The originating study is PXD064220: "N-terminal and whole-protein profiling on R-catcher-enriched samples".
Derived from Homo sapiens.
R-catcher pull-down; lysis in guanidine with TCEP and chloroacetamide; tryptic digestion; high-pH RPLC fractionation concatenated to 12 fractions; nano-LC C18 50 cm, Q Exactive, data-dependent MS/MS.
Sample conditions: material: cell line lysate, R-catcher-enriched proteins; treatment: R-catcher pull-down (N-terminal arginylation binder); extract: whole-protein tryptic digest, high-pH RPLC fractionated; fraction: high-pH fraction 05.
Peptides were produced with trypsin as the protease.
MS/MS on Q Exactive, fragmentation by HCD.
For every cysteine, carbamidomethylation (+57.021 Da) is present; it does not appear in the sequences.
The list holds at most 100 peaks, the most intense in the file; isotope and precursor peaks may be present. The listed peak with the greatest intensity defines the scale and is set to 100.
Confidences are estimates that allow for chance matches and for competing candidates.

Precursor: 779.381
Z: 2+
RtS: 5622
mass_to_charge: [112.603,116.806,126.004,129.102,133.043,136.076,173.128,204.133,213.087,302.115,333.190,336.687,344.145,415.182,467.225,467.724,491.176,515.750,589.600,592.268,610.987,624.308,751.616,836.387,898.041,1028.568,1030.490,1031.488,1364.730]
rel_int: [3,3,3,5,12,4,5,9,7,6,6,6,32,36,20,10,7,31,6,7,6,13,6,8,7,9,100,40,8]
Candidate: DDLAIPPPDYGAASR
Posterior probability: 0.99
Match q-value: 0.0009; Protein's organism: Homo sapiens; Order taken from the database: D1-L3, P8-D9, Y10-A12, A13-R15
Labelled peaks:
imm. Y	136.076
int PD	213.087
y3	333.190
b3	344.145
b4	415.182
y9 2+	467.225
y9 2+ iso1	467.724
y10 2+	515.750
y6	624.308
y8	836.387
y10	1030.490
y10 iso1	1031.488